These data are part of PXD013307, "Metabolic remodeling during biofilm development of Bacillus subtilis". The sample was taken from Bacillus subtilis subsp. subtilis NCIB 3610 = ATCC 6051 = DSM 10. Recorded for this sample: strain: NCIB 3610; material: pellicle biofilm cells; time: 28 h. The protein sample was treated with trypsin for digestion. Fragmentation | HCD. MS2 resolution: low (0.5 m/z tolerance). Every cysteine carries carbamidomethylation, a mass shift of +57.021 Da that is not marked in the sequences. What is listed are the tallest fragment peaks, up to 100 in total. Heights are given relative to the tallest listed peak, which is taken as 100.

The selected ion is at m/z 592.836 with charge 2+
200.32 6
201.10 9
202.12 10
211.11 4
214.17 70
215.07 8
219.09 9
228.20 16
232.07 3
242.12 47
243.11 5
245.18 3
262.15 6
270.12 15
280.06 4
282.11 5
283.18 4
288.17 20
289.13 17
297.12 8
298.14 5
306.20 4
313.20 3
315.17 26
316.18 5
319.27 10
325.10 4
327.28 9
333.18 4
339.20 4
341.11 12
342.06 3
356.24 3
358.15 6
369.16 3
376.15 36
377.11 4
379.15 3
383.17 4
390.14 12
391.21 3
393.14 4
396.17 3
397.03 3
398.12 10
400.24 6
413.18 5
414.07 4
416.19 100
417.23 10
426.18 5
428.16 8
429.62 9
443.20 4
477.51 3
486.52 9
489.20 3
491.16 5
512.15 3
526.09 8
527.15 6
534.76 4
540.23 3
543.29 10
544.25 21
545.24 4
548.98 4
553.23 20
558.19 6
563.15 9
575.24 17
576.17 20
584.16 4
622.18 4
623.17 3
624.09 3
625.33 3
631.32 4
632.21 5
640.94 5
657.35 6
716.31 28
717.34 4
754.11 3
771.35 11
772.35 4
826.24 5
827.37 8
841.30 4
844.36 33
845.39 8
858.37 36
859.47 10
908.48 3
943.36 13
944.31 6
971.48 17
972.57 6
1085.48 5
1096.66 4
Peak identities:
- y4, 416.19
- b2, 214.17
- y8, 858.37
- b7-H2O^2, 376.15
- y5, 544.25
- y9, 971.48
- y7, 771.35
- y10^2, 543.29
- y4-H2O, 398.12
- y8 13C, 859.47
- y4 13C, 417.23
- y9^2, 486.52
- b3, 327.28
- y8^2, 429.62
- y6, 657.35
- y2, 262.15
- y9 13C, 972.57
- y10, 1085.48
- y7 13C, 772.35
- y5 13C, 545.24
- b4-H2O, 396.17
Leading candidate: VNLSNLKPGDK (very high)
Modifications: none | Matched intensity: 39% | Bonds covered: 8 of 10 | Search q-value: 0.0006 | Source protein: Major biofilm matrix component (tasA, P54507) | Residues: 55-65 | Organism: Bacillus subtilis | Order taken from the database: P8-G9, D10-K11